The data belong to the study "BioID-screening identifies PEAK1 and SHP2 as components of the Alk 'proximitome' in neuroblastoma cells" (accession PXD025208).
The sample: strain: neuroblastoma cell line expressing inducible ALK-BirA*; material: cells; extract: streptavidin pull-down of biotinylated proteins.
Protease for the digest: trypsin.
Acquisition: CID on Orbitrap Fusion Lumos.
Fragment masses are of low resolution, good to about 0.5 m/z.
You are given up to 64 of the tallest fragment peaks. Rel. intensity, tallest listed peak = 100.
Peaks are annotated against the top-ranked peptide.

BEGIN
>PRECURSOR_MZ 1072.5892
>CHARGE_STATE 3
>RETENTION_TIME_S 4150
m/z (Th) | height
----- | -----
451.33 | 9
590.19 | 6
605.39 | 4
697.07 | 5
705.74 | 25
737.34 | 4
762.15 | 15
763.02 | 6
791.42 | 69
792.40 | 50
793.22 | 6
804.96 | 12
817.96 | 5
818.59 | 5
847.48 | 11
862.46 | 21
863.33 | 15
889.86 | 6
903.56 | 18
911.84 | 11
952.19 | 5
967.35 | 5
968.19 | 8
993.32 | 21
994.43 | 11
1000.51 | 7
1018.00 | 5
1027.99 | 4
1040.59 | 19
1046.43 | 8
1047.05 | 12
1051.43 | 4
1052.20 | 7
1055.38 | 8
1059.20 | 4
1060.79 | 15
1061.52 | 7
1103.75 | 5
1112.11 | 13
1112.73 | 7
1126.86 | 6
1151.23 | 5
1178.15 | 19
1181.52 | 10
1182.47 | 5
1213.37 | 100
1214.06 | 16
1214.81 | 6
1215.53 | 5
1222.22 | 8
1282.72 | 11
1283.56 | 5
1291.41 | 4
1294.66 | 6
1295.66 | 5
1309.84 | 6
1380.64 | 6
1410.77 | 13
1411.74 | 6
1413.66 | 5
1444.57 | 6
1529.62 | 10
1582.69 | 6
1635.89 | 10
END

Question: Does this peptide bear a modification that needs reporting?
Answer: Yes, the peptide is modified: a TMTpro tag on the N-terminus, a TMTpro tag on K1 and a TMTpro tag on K22.

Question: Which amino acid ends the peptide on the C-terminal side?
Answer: Lysine, written K.

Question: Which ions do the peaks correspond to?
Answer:
| m/z | ion |
|---|---|
| 451.33 | y1 |
| 705.74 | y10^2+ or b8^2+ |
| 762.15 | b9^2+ or y11^2+ |
| 791.42 | y4 |
| 818.59 | b10^2+ |
| 847.48 | y13^2+ or b11^2+ |
| 862.46 | y5 |
| 863.33 | y5 iso1 |
| 903.56 | b12^2+ |
| 1018.00 | b14^2+ |
| 1047.05 | b15^2+ |
| 1112.11 | b16^2+ |
| 1181.52 | y8 |
| 1182.47 | y8 iso1 |
| 1213.37 | b18^2+ |
| 1282.72 | y9 |
| 1283.56 | y9 iso1 |
| 1294.66 | b7 |
| 1295.66 | b7 iso1 |
| 1410.77 | y10 |
| 1411.74 | y10 iso1 |
| 1635.89 | b10 |

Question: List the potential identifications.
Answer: (tmtpro)-K(tmtpro)SSPGTQDLLGIQTGMMAPENK(tmtpro) (almost certain)

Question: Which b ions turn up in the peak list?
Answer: b7, b10, b12, b14, b15, b16 and b18.

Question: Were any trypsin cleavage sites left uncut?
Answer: Uncut after K1; total 1.

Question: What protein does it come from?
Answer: Centrosomal protein of 170 kDa (CEP170, Q5SW79), residues 311 to 332.